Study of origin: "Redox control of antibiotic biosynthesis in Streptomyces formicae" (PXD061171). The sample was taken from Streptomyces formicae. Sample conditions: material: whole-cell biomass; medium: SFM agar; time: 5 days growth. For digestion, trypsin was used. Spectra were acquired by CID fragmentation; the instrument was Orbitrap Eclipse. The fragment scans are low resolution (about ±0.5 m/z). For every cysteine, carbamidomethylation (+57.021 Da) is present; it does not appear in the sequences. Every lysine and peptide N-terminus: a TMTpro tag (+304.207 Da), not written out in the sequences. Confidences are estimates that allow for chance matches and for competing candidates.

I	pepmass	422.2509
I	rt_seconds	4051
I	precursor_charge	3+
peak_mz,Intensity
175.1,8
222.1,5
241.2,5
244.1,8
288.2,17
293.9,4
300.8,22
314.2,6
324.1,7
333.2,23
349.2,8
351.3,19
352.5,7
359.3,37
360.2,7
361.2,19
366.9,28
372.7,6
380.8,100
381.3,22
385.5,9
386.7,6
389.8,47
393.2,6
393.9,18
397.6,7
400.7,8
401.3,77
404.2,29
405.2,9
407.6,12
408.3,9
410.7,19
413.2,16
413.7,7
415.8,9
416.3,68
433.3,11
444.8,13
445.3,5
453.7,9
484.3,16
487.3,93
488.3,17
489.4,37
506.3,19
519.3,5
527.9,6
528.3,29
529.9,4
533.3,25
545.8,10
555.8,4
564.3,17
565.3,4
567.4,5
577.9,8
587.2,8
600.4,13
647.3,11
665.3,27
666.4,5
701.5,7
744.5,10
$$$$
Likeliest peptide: GAMTLQALR
Probability: 99%
Modified residues: only the fixed ones
Elemental formula: C48[13C]7H98N14[15N]2O15S
Theoretical neutral mass: 1263.7294 Da
Bonds covered: 7 of 8
Taxon: Streptomyces formicae
Measured neutral mass: 1263.731 Da
Order not fixed by the main ion series: G1-A2
Interpreted peaks:
- y1, 175.1
- y2, 288.2
- y3, 359.3
- y4, 487.3
- y4²⁺, 244.1
- y5, 600.4
- y5²⁺, 300.8
- y6, 701.5
- y6²⁺, 351.3
- b2, 433.3
- b3, 564.3
- b4, 665.3
- b4²⁺, 333.2
- b5²⁺, 389.8
- b7²⁺, 489.4
- b8²⁺, 545.8
- b4-H2O, 647.3
- b5-H2O²⁺, 380.8
- b6-H2O²⁺, 444.8
- precursor-H2O³⁺, 416.3
- y3 13C, 360.2
- y4 13C, 488.3
- b3 13C, 565.3
- b4 13C, 666.4